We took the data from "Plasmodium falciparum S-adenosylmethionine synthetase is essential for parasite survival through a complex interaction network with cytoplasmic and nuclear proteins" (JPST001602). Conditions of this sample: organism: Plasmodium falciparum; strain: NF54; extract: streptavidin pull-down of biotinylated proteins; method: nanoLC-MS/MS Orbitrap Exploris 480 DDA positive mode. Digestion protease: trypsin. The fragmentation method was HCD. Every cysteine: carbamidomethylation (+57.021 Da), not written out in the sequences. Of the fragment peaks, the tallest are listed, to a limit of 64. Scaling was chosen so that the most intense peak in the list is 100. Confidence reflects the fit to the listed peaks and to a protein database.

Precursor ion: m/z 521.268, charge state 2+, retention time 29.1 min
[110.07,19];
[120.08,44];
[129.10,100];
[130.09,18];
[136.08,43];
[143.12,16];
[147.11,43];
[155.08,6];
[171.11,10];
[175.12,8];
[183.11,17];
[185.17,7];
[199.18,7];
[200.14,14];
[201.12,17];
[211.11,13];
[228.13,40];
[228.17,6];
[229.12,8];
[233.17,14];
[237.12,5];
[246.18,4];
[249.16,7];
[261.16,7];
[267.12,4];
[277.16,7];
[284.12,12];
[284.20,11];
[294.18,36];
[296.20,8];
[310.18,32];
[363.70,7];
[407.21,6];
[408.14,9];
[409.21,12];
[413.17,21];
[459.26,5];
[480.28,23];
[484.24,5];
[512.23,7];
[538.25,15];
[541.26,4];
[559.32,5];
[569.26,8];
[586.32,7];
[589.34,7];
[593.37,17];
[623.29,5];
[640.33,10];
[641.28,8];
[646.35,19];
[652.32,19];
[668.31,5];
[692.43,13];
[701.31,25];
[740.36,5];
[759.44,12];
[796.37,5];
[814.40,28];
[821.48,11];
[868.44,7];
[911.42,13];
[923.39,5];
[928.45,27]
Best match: INLYEDFK
Certainty: confident
Mods: none
Molecular formula: C49H72N10O15
Calculated monoisotopic mass: 1040.5179 Da
Backbone bonds with an ion: 7 of 7
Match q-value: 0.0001
Neutral mass: 1040.521 Da
Labelled peaks: imm F 120.08, y1-18 129.10, y1-17 130.09, imm Y 136.08, y1 147.11, a2 200.14, b2-17 211.11, b2 228.13, y2-17 277.16, y2 294.18, internal YED 408.14, y3 409.21, y4 538.25, y5 701.31, y6 814.40, y7-17 911.42, y7 928.45
Probably co-isolated: VKPGEEVEVLGIYK [z=3] - b2 228.17, y2 310.18, y4 480.28, y5 593.37, b6 640.33, y6 692.43, y7 821.48, b8 868.44